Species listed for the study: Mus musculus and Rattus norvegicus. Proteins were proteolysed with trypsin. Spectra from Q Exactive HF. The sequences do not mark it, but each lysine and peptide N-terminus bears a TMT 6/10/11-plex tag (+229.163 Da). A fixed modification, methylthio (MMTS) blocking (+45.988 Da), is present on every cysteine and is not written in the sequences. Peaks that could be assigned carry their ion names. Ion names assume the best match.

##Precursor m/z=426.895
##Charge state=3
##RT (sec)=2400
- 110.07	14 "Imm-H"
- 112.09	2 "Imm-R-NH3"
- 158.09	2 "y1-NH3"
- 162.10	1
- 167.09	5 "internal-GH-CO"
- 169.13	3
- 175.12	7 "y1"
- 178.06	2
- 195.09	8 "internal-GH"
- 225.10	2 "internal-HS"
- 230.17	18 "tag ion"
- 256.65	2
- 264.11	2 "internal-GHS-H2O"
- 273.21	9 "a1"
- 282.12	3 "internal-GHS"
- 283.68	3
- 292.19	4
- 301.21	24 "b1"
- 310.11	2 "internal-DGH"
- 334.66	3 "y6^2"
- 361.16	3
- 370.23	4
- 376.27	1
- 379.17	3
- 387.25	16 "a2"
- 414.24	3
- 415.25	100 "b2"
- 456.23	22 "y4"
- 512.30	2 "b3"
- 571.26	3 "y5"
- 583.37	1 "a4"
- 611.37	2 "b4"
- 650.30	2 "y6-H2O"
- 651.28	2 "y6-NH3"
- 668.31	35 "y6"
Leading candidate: ANPVPDGHSR
Chance of being right: 99%
Molecular formula: C51[13C]4H88N17[15N]O17; Calculated monoisotopic mass: 1277.6679 Da; Bond coverage: 7 of 9; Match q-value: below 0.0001; Stretches of unproven order: G7-S9